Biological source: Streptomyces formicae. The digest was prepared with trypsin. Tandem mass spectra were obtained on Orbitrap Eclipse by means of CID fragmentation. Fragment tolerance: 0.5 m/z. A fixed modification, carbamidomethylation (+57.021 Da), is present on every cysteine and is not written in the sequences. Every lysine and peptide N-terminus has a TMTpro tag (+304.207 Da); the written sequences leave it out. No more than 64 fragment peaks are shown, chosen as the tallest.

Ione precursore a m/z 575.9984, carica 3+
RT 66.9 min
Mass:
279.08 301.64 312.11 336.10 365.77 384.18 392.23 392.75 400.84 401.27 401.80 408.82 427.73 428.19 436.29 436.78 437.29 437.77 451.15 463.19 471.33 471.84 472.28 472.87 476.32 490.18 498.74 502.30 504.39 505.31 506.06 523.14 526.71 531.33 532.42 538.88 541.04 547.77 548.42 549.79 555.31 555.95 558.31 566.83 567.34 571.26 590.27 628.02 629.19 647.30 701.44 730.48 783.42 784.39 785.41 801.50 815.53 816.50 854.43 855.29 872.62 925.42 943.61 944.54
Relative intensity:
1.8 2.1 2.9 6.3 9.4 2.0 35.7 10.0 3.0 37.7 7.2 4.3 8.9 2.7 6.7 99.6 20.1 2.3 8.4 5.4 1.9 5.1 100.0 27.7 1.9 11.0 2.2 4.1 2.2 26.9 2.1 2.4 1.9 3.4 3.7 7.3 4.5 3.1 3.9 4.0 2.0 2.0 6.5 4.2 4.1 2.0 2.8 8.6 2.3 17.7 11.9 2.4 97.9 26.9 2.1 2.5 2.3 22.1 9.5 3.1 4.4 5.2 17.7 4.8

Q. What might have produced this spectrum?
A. LIAQAAAPDVPAER
Confidence: 0.99

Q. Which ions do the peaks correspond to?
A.
y4+: 472.28
y5+: 571.26
y7+: 783.42
y7++: 392.23
y8+: 854.43
y8++: 427.73
y9+: 925.42
y10++: 498.74
b2+: 531.33
b4+: 730.48
b4++: 365.77
b5+: 801.50
b5++: 401.27
b6+: 872.62
b6++: 436.78
b7+: 943.61
b10++: 628.02
y7+ 13C: 784.39
y8+ 13C: 855.29
b7+ 13C: 944.54

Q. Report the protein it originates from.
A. Malate dehydrogenase (mdh, A0A291QDZ5), residues 139 to 152.